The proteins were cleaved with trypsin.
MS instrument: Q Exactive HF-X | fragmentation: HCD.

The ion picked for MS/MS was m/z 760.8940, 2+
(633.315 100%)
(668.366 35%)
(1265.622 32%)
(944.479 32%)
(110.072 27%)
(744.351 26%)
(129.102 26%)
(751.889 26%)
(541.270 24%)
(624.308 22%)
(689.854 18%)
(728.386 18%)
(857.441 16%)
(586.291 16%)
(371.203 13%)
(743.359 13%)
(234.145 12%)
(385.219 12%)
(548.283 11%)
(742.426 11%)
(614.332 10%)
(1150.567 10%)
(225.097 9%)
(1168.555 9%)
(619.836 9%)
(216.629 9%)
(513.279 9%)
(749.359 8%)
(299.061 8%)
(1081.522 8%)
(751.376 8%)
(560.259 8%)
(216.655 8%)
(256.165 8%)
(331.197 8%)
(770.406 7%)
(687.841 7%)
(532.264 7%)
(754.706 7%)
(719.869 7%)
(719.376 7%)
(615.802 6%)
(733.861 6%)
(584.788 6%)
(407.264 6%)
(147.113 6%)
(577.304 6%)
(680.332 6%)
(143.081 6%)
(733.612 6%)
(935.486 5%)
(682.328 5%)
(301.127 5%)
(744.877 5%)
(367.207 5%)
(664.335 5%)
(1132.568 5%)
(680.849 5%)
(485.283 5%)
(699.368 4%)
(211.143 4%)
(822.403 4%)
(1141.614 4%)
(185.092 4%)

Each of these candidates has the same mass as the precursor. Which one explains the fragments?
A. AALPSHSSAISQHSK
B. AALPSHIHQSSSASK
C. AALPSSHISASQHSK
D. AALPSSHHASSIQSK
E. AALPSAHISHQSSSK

Choose A, AALPSHSSAISQHSK. How many b and y ions does each candidate match? 24 for A, 14 for B, 19 for C, 14 for D and 12 for E.

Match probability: 0.99
Ion assignments: 633.315 is y12²⁺, 1265.622 is y12, 944.479 is y9, 110.072 is immonium H, 129.102 is y1-H2O, 751.889 is p-H2O²⁺, 541.270 is y10²⁺, 624.308 is y12-H2O²⁺, 689.854 is y13²⁺, 857.441 is y8, 586.291 is y5, 371.203 is y3, 234.145 is y2, 1150.567 is b12, 225.097 is int(SH), 1168.555 is y11, 1081.522 is y10, 751.376 is b8, 256.165 is b3, 770.406 is y7, 687.841 is b14²⁺, 532.264 is y10-H2O²⁺, 584.788 is y11²⁺, 147.113 is y1, 577.304 is b6, 143.081 is b2, 935.486 is b10, 664.335 is b7, 1132.568 is b12-H2O, 680.849 is y13-H2O²⁺, 699.368 is y6, 211.143 is int(LP), 822.403 is b9, 185.092 is int(PS)